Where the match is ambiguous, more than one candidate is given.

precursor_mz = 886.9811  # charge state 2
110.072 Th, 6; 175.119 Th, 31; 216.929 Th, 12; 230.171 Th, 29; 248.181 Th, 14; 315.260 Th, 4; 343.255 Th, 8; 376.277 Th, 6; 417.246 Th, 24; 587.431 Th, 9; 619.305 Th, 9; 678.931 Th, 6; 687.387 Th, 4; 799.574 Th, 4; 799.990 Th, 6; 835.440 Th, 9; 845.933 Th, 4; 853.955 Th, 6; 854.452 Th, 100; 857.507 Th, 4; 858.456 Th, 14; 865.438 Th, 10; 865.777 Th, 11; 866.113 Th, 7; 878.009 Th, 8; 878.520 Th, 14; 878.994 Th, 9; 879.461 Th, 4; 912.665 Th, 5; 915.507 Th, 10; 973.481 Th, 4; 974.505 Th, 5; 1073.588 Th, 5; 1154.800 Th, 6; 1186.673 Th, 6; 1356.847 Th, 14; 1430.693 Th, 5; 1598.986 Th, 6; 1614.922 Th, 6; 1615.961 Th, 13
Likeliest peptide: [+229.1629]-LSQELDFVSHNVR (0.90)
Modifications: a TMT 6/10/11-plex tag on the N-terminus
Mass error: +3.2 ppm
Intensity explained: 25%
Bonds covered: 5 of 12
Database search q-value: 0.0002
Protein: Nucleobindin-1 (Nucb1, Q63083)
Residues: 84-96
Precursor neutral mass: 1771.948 Da
Residues the ladder does not order: S2-E4, F7-V12
Peaks accounted for: 175.119 y1 +R; 858.456 y7; 973.481 y8 +D; 1430.693 y12; 343.255 b1 +[+229.1629]-L; 687.387 b4 +SQE; 915.507 b6 +LD; 315.260 a1; 110.072 imm(H); 230.171 intact tag

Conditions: Sample from Rattus norvegicus. Experimental condition: material: adenohypophysis; multiplexed conditions: negative control and GnRH (gonadorelin) treated. Digestion was done with trypsin. Acquisition: HCD on Q Exactive HF.